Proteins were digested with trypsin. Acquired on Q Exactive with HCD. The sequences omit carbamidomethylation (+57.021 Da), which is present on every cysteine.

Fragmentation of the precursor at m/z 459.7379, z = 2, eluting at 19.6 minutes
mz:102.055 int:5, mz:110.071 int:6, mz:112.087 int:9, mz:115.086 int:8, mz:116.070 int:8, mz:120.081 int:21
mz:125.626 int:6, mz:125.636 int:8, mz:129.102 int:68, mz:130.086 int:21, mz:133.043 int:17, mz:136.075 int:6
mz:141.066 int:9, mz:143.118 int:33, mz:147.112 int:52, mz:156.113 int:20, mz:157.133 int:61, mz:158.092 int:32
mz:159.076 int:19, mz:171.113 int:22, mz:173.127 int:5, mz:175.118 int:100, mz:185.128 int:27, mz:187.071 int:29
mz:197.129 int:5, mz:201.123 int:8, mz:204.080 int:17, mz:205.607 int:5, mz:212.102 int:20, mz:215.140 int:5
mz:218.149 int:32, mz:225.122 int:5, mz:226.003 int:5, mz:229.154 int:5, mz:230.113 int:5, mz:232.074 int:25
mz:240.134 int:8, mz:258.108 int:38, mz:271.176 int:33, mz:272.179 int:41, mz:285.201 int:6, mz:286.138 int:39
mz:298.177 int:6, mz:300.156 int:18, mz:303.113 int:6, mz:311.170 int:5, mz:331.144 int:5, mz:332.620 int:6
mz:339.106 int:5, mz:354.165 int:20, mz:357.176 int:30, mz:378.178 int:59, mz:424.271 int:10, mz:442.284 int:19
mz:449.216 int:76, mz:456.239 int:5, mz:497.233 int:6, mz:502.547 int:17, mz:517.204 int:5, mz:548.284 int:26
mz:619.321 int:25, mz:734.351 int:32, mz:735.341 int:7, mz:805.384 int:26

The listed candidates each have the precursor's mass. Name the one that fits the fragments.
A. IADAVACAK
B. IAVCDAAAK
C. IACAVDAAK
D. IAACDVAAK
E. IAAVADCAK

The answer is A, IADAVACAK.

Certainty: confident, 99%
Ions assigned: y1-H2O at 129.102 | y1-NH3 at 130.086 | immonium C(cam) at 133.043 | y1 at 147.112 | a2 at 157.133 | b2 at 185.128 | y2-NH3 at 201.123 | y2 at 218.149 | int. ADA at 258.108 | int. DAV at 286.138 | b3 at 300.156 | int. ACA at 303.113 | int. VAC at 331.144 | int. ADAV at 357.176 | y3 at 378.178 | y4 at 449.216 | y5 at 548.284 | y6 at 619.321 | y7 at 734.351 | y8 at 805.384